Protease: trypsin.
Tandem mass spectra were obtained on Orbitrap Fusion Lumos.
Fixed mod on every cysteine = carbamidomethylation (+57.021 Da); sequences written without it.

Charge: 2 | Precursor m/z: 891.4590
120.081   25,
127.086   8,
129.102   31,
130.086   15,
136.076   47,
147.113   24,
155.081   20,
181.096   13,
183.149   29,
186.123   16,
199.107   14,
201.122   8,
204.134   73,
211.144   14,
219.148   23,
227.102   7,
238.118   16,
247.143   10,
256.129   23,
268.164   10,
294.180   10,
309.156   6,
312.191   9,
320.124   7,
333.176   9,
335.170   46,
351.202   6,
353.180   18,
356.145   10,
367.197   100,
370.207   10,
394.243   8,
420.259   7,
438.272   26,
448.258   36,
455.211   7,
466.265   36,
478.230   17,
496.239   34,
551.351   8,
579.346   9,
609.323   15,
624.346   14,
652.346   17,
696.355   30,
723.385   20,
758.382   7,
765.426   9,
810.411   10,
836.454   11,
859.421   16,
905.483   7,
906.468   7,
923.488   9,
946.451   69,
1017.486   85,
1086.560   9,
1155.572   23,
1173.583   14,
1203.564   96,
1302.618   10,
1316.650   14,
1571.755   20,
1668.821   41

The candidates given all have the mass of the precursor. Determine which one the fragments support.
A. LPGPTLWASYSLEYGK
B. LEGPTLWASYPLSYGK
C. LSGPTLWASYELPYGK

Select A (LPGPTLWASYSLEYGK). The b and y ions that match come to 20 for A, 4 for B and 5 for C.

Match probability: 0.99
Peak identities: 367.197: y3, 1203.564: y10, 1017.486: y9, 204.134: y2, 946.451: y8, 136.076: immonium Y, 1668.821: y15, 448.258: b5-H2O, 466.265: b5, 496.239: y4, 129.102: y1-H2O, 696.355: y6, 183.149: a2, 438.272: a5, 147.113: y1, 1155.572: b11-H2O, 256.129: int GPT, 155.081: int PG, 353.180: int PGPT, 478.230: y4-H2O, 652.346: int PGPTLW, 859.421: y7, 238.118: int GPT-H2O, 186.123: y2-H2O, 130.086: y1-NH3, 609.323: y5, 199.107: int PT, 211.144: b2, 1316.650: y11, 1173.583: b11, 181.096: int PT-H2O, 268.164: b3, 294.180: int PTL-H2O, 1086.560: b10, 312.191: int PTL, 765.426: b7, 923.488: b9, 579.346: b6, 551.351: a6, 201.122: int SL, 127.086: int PG-CO, 905.483: b9-H2O